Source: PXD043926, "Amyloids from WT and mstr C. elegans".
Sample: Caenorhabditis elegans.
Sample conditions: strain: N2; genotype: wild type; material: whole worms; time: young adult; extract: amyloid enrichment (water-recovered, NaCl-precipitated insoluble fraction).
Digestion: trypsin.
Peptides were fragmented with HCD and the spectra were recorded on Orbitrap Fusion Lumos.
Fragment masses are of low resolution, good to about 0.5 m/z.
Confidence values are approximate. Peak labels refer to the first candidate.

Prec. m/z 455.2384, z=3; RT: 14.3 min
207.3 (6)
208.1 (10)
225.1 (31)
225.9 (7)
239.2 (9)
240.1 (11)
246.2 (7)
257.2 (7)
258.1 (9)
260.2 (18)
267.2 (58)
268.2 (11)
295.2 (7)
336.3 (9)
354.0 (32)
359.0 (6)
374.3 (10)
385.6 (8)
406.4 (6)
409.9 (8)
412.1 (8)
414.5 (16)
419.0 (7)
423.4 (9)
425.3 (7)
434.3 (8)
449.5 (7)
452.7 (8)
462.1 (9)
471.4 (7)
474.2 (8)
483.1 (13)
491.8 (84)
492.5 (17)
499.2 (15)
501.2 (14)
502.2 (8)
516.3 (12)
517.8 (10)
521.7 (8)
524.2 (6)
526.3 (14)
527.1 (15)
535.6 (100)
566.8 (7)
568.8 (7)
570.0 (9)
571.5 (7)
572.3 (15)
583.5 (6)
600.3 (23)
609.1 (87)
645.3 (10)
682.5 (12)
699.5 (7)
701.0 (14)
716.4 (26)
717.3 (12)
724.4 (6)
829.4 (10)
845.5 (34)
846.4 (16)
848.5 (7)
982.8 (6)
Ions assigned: 260.2 -> y2; 516.3 -> y4; 645.3 -> y5; 716.4 -> y6; 359.0 -> y6(2+); 845.5 -> y7; 423.4 -> y7(2+); 491.8 -> y8(2+); 535.6 -> y9(2+); 609.1 -> y10(2+); 295.2 -> b2; 848.5 -> b7; 499.2 -> y4-NH3; 501.2 -> b4-H2O; 267.2 -> a2; 354.0 -> a3; 717.3 -> y6 13C; 846.4 -> y7 13C
Putative peptide: FFSHEAEQKIK
Assignment confidence: firm
Elemental formula: C63H94N16O18
Calculated mass: 1362.6932 Da
Error: +0.1 ppm
Backbone bonds with an ion: 8 of 10
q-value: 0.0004
Protein: Large ribosomal subunit protein uL15 (rpl-27a, Q9BKU5)
Position in protein: 125-135
Protein's organism: Caenorhabditis elegans
Observed mass: 1362.693 Da
Order taken from the database: Q8-K9, I10-K11